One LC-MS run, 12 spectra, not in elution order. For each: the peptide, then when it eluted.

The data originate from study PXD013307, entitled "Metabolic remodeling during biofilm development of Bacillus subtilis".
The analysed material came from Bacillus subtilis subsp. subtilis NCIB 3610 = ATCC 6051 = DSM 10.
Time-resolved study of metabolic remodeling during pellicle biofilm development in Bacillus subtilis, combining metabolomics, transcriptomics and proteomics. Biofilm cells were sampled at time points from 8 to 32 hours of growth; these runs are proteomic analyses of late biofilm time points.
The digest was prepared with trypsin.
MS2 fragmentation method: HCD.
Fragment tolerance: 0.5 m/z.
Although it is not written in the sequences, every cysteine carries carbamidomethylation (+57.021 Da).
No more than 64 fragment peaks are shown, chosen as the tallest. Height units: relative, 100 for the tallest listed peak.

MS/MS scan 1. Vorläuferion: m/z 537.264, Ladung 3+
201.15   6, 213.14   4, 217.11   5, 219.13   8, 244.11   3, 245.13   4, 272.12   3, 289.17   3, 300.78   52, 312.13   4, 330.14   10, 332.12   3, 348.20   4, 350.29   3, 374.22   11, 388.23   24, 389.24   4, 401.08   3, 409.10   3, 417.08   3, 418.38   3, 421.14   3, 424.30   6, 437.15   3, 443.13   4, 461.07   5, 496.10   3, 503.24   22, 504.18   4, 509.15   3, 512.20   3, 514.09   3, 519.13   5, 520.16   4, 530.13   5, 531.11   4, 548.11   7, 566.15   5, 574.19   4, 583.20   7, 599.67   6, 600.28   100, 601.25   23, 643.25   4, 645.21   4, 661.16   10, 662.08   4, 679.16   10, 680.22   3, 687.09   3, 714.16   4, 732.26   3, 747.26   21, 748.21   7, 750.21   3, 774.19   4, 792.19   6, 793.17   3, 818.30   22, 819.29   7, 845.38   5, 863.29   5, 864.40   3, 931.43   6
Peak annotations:
y2 +NR: 289.17
y3 +V: 388.23
y4 +D: 503.24
y5 +P: 600.28
y5^2: 300.78
y6 +F: 747.26
y6^2: 374.22
y7 +A: 818.30
y8 +L: 931.43
b2 +SM: 219.13
b4 +MS: 437.15
b5 +E: 566.15
b6 +L: 679.16
b7 +L: 792.19
b8 +A: 863.29
b12^2 or b6-18: 661.16
y3 iso1: 389.24
y4 iso1: 504.18
y5 iso1: 601.25
b6 iso1: 680.22
y6 iso1: 748.21
b7 iso1: 793.17
y7 iso1: 819.29
b8 iso1: 864.40
Proposed peptide: SMMSELLAFPDVNR 99%
tR = 59.0 min

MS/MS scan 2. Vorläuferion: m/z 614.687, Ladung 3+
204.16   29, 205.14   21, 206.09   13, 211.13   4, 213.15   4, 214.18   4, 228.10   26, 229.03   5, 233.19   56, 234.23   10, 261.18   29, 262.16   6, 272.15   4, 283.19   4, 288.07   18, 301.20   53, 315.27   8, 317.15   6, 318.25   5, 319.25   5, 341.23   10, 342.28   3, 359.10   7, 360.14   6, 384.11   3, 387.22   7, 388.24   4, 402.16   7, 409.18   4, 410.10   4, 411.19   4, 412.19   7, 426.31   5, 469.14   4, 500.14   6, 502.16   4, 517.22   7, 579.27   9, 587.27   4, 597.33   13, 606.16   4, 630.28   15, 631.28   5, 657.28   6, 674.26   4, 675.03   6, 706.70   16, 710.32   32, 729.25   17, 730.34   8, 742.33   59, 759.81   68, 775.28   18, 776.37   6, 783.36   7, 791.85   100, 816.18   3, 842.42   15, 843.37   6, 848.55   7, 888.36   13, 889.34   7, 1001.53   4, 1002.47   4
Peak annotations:
y3 +AAR: 317.15
y5 +SL: 517.22
y7 +QP: 742.33
y11^2: 579.27
y15^2: 791.85
b2 +FL: 261.18
b7: 783.36
y2-18: 228.10
y6-17: 597.33
a2: 233.19
y13^2 or b13^2: 706.70
Proposed peptide: FLVAVRPGLM[Oxidation]QPSLAAR 99%
tR = 42.5 min

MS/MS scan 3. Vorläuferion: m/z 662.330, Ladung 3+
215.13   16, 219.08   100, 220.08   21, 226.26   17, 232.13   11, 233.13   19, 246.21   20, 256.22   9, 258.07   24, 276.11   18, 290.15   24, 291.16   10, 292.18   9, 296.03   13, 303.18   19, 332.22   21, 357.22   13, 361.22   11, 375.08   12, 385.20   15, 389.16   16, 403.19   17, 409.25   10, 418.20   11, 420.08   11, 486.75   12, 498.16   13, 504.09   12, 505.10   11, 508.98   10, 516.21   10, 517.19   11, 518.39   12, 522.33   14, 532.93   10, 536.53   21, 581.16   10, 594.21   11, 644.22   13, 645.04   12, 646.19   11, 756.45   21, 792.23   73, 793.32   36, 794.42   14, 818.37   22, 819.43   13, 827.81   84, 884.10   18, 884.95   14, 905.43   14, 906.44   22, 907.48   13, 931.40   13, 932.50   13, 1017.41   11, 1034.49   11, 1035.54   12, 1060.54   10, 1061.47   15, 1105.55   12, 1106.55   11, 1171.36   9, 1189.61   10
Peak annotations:
y2 +VK: 246.21
y4 +EE: 504.09
y7 +GKE: 818.37
y8 +L: 931.40
y9 +E: 1060.54
y12^2 +CYQ: 756.45
y13^2 +A: 792.23
y14^2 +A: 827.81
y15^2 +I: 884.10
b2 +AF: 219.08
b3 +I: 332.22
b4 +A: 403.19
y3-18: 357.22
b4-18: 385.20
y7 iso1: 819.43
Proposed peptide: AFIAACYQELGKEEEVK 99%
tR = 38.0 min

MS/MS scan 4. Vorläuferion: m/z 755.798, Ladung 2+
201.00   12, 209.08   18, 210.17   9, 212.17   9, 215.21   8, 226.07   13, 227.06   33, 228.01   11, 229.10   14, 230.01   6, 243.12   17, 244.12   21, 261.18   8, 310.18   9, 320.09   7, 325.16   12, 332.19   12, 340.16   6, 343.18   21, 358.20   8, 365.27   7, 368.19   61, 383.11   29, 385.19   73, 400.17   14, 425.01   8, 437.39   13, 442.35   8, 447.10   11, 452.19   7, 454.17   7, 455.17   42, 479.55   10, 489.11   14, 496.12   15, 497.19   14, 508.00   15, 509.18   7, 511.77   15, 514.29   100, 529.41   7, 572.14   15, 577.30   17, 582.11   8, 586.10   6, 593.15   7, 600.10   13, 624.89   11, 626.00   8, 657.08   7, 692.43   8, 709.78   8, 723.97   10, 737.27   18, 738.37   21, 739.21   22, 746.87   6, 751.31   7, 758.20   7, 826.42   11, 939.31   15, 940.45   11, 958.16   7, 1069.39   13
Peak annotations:
y2 +AH: 227.06
y3 +M: 358.20
y4 +M: 489.11
y7 +AHE: 826.42
y8 +I: 939.31
y11^2 +GHD: 624.89
b3 +M[Oxidation]DG: 320.09
b5 +HD: 572.14
y2-18: 209.08
y3-18: 340.16
y5-18: 600.10
y6-18: 737.27
b7-18: 738.37
precursor-18^2: 746.87
y8 iso1: 940.45
Proposed peptide: M[Oxidation]DGHDIAHEMMAH 99%
tR = 25.5 min

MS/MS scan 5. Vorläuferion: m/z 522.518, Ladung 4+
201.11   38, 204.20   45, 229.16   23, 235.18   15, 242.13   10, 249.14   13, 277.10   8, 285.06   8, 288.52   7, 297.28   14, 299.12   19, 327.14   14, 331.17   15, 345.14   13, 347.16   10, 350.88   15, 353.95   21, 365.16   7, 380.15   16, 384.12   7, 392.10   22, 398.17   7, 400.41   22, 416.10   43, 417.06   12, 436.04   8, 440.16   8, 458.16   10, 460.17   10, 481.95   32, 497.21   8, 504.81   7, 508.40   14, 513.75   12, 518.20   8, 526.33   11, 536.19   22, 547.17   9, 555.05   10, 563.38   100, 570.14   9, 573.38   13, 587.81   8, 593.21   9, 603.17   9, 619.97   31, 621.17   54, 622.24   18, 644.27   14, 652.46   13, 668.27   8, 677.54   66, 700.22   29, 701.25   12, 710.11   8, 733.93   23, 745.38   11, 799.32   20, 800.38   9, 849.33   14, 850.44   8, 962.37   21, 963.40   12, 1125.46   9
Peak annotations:
y2 +GK: 204.20
y4 +PD: 416.10
y6 +HF: 700.22
y7 +V: 799.32
y10^2 +LYY: 619.97
y11^2 +D: 677.54
y12^2 +I: 733.93
b2 +LK: 242.13
b4 +TD: 458.16
b5 +Y: 621.17
b7 +ID: 849.33
y4-18: 398.17
b4-18: 440.16
b5-18: 603.17
a5: 593.21
b8^2 or y8^2: 481.95
b9^2 or y9^2: 563.38
y8 or b8: 962.37
y9 or b9: 1125.46
precursor-18^4: 518.20
y4 iso1: 417.06
b5 iso1: 622.24
y6 iso1: 701.25
y7 iso1: 800.38
b7 iso1: 850.44
Proposed peptide: LKTDYIDLYYVHFPDGK 99%
tR = 47.7 min

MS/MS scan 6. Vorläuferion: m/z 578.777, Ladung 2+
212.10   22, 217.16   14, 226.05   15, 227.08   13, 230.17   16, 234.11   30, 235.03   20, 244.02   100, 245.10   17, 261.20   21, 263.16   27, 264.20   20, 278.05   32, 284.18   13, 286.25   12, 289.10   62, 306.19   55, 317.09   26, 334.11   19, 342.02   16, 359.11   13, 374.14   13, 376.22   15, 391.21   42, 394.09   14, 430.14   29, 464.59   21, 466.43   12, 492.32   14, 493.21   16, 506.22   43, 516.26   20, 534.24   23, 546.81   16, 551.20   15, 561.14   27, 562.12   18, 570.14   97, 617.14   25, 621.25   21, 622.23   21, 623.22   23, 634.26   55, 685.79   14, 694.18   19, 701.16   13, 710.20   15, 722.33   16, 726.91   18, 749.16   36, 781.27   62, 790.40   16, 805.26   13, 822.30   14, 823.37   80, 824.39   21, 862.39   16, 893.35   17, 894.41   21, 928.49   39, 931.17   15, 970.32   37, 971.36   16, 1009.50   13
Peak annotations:
y2 +PK: 244.02
y3 +W: 430.14
y5 +TY: 694.18
y6 +E: 823.37
y7 +F: 970.32
b2 +WF: 334.11
y2-18: 226.05
y6-18: 805.26
a2: 306.19
precursor-18^2: 570.14
y6 iso1: 824.39
y7 iso1: 971.36
Proposed peptide: WFETYWPK 98%
tR = 47.9 min

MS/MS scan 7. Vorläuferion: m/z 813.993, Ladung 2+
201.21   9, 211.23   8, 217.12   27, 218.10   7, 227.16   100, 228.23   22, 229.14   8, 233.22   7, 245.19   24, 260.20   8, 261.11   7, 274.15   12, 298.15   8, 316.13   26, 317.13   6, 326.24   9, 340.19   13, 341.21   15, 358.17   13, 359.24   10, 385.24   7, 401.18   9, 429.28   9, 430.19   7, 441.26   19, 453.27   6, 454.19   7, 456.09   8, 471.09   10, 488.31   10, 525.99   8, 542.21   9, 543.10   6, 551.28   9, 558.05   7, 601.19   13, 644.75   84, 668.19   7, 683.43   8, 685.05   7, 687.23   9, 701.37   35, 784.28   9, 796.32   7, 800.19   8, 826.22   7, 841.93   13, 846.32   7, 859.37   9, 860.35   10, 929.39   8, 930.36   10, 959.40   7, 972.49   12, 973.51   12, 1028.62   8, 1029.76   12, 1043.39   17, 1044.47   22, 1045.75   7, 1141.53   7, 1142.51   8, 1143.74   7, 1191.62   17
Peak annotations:
y2 +IK: 260.20
y3 +V: 359.24
y4 +E: 488.31
y5 +L: 601.19
y7 +EE: 859.37
y8 +L: 972.49
y9 +A: 1043.39
y11^2 +PF: 644.75
y12^2 +L: 701.37
b2 +LI: 227.16
b3 +L: 340.19
y3-18: 341.21
Proposed peptide: LILPFALEELEVIK 99%
tR = 70.4 min

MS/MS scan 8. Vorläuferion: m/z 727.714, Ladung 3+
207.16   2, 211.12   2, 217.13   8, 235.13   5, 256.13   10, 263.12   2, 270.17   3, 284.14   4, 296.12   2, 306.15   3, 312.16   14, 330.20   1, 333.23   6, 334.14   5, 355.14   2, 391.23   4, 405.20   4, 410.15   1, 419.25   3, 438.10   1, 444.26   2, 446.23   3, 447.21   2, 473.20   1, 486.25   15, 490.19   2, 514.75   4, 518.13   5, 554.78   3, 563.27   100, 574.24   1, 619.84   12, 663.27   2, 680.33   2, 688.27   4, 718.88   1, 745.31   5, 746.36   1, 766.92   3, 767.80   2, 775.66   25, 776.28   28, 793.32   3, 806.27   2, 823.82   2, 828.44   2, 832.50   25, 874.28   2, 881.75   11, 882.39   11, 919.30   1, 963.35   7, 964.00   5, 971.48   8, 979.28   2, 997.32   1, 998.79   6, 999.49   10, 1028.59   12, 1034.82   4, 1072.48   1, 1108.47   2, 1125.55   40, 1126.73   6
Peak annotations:
y6: 745.31
y9 +TFD: 1108.47
y9^2: 554.78
y13^2: 776.28
y14^2 +I: 832.50
y15^2 +V: 882.39
y16^2 +Y: 963.35
y17^2 +A: 999.49
b3 +LAA: 256.13
b4 +Y: 419.25
b5 +V: 518.13
y6 iso1: 746.36
Proposed peptide: LAAYVIPSEETFDTAELRR 99%
tR = 45.2 min

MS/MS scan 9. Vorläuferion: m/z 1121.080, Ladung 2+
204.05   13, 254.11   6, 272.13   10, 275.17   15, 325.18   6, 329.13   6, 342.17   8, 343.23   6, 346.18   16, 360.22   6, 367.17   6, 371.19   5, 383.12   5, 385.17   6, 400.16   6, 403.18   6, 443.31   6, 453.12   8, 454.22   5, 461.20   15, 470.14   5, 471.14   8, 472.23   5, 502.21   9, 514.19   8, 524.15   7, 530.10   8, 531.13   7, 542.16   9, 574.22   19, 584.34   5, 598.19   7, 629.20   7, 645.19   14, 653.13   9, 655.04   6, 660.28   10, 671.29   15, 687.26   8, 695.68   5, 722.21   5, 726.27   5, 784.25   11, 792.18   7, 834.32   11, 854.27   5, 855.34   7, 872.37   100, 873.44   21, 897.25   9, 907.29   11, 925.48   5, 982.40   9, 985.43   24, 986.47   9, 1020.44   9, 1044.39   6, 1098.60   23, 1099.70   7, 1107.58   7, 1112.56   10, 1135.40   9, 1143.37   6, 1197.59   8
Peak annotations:
y2 +QK: 275.17
y3 +Q: 403.18
y5 +EQ: 660.28
y7 +PD: 872.37
y8 +L: 985.43
y9 +L: 1098.60
y10 +V: 1197.59
b3 +EAA: 272.13
b5 +AQ: 471.14
b6 +A: 542.16
b7 +E: 671.29
b8 +I: 784.25
b10 +IM[Oxidation]: 1044.39
y3-18: 385.17
y7-18: 854.27
y7-17: 855.34
b3-18: 254.11
b4-18: 325.18
b5-18: 453.12
b6-18: 524.15
b7-18: 653.13
a5: 443.31
y7 iso1: 873.44
y8 iso1: 986.47
y9 iso1: 1099.70
Proposed peptide: EAAAQAEIIM[Oxidation]VLLPDEQQQK 99%
tR = 54.7 min

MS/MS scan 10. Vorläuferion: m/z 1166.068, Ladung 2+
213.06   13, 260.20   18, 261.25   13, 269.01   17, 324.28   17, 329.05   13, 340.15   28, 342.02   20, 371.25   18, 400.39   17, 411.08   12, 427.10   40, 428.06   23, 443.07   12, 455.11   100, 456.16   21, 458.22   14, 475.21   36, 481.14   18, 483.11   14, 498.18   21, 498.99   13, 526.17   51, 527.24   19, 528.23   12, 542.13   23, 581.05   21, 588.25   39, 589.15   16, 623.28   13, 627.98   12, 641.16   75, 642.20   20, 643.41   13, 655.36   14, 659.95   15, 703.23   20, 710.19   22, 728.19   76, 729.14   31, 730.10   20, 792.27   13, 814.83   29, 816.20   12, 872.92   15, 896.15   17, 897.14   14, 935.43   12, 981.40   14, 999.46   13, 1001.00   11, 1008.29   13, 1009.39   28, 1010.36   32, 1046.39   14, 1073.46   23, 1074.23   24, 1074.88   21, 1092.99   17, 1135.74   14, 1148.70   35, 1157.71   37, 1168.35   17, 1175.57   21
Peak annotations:
y2 +IK: 260.20
y4 +SQ: 475.21
y6 +DL: 703.23
y9 +ETL: 1046.39
y10 +E: 1175.57
b4: 455.11
b5 +A: 526.17
b6 +D: 641.16
b7 +S: 728.19
b9 +PA: 896.15
b10 +I: 1009.39
y4-17: 458.22
b7-18: 710.19
a4: 427.10
a5: 498.18
a10: 981.40
y5 or y10^2: 588.25
b4 iso1: 456.16
b5 iso1: 527.24
b6 iso1: 642.20
b7 iso1: 729.14
Proposed peptide: ADMHADSPAIFEETLDLSQIK 99%
tR = 53.9 min

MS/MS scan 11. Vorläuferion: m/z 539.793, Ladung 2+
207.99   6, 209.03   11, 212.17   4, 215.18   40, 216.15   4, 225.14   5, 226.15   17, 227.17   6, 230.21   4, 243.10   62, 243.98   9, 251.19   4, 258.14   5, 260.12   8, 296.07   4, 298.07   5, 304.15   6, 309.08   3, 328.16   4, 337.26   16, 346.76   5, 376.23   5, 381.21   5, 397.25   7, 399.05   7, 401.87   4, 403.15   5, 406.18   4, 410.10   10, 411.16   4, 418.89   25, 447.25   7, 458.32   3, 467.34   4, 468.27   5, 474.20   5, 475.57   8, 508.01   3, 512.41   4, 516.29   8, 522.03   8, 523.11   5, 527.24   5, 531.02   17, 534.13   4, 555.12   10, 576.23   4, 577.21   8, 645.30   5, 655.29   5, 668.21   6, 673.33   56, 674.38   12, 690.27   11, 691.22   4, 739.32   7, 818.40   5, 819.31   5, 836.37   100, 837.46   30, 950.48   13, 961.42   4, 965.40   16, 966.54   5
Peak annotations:
y3 +TKK: 376.23
y4 +A: 447.25
y5 +E: 576.23
y6 +P: 673.33
y6^2: 337.26
y7 +Y: 836.37
y7^2: 418.89
y8 +E: 965.40
b2 +IE: 243.10
b3 +Y: 406.18
y2-17: 258.14
y6-18: 655.29
y7-18: 818.40
b2-18: 225.14
a2: 215.18
precursor-18^2: 531.02
y6 iso1: 674.38
y7 iso1: 837.46
y8 iso1: 966.54
Proposed peptide: IEYPEATKK 99%
tR = 19.6 min

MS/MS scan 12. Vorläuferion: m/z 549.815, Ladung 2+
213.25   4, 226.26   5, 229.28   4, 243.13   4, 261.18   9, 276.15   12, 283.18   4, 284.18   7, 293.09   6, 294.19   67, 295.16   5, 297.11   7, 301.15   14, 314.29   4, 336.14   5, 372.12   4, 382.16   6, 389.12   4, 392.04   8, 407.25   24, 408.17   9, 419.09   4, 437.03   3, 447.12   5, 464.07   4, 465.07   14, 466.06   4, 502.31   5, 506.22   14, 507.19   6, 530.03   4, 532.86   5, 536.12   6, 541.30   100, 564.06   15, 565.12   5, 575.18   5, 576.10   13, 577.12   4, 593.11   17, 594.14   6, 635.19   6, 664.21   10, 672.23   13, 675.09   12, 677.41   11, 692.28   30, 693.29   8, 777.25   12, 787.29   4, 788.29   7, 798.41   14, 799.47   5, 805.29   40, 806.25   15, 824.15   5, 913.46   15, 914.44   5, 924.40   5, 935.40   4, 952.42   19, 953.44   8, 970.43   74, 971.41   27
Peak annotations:
y2 +NK: 261.18
y3 +Q: 389.12
y4 +L: 502.31
y6 +GI: 672.23
y9 +NAI: 970.43
b9: 952.42
y3-17: 372.12
b3-17: 297.11
b7-18: 692.28
b9-17: 935.40
y9 iso1: 971.41
Proposed peptide: QNAIGILQNK 90% or HRLKEM[Oxidation]IR 5%
tR = 33.1 min